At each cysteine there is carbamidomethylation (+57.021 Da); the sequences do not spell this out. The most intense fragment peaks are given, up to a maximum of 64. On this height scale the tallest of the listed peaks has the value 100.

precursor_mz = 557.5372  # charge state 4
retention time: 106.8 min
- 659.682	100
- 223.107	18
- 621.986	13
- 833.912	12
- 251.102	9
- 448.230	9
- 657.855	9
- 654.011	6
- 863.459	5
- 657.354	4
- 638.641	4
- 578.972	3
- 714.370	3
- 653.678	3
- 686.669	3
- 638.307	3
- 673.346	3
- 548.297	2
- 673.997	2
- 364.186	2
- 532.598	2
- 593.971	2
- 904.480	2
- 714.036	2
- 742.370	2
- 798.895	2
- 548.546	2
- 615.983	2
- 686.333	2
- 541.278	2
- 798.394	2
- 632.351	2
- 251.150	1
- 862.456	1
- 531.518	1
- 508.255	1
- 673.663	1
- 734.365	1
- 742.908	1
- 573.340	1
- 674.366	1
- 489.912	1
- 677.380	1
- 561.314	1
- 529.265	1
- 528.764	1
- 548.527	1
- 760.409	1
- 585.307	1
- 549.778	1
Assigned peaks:
a(2): 223.107
b(2): 251.102
b(3): 364.186
y(3): 448.230
b(13)^3: 489.912
y(13)^3: 508.255
b(14)^3: 532.598
y(14)^3: 541.278
y(4): 561.314
y(15)^3: 578.972
b(16)^3: 593.971
y(16)^3: 621.986
y(5): 632.351
y(17)^3: 659.682
y(18)^3: 714.036
y(18)^3 M+1: 714.370
b(13)^2: 734.365
y(6): 760.409
b(14)^2: 798.394
b(14)^2 M+1: 798.895
b(15)^2: 833.912
Possible sequences:
* SYLELVTSNHHSVQALSWR (near certain)
Mods: none
Calculated mass: 2226.1182 Da
Backbone bonds with an ion: 10 of 18
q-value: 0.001
Protein: Protein orai-2 (Orai2, Q8BH10)
Precursor neutral mass: 2226.120 Da
Order not fixed by the main ion series: T7-V13, S17-R19

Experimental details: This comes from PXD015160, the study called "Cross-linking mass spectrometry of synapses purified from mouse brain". The sample originates from Mus musculus. Sample details: material: hippocampal synaptosomes; treatment: DSSO cross-linking. Enzyme used for proteolysis: trypsin. MS/MS on LTQ Orbitrap, fragmentation by CID.